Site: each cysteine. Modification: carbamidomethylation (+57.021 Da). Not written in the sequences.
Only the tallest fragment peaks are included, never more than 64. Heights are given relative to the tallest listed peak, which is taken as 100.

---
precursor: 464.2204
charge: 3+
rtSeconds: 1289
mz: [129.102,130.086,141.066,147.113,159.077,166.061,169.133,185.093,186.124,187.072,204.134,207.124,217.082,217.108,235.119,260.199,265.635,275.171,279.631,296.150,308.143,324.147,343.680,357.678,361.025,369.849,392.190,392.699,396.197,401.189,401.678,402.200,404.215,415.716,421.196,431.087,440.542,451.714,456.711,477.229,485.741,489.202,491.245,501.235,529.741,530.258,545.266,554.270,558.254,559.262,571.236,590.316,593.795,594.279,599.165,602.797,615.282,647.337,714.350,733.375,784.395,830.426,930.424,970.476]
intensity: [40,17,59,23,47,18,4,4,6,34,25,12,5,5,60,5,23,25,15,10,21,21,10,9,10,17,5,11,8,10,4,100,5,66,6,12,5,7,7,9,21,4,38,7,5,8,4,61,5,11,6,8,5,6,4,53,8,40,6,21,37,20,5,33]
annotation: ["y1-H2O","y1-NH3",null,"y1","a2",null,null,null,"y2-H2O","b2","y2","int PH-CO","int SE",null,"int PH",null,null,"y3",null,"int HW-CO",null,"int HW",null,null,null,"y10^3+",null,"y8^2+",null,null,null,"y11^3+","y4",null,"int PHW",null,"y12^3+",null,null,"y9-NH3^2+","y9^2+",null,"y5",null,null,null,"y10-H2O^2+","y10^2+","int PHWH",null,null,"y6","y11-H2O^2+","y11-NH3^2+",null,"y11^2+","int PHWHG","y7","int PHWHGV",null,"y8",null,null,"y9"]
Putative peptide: ADPHWHGVSEAGK (high)
PTMs: none; Elemental formula: C61H87N19O19; Matched intensity: 67%; Cleavages seen: 12 of 12; Stretches of unproven order: none

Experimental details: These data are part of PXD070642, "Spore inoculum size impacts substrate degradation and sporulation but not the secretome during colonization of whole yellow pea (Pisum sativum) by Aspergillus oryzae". Species in the dataset: Lathyrus oleraceus and Aspergillus oryzae RIB40. Protease used: trypsin. These spectra were measured on Orbitrap Exploris 480.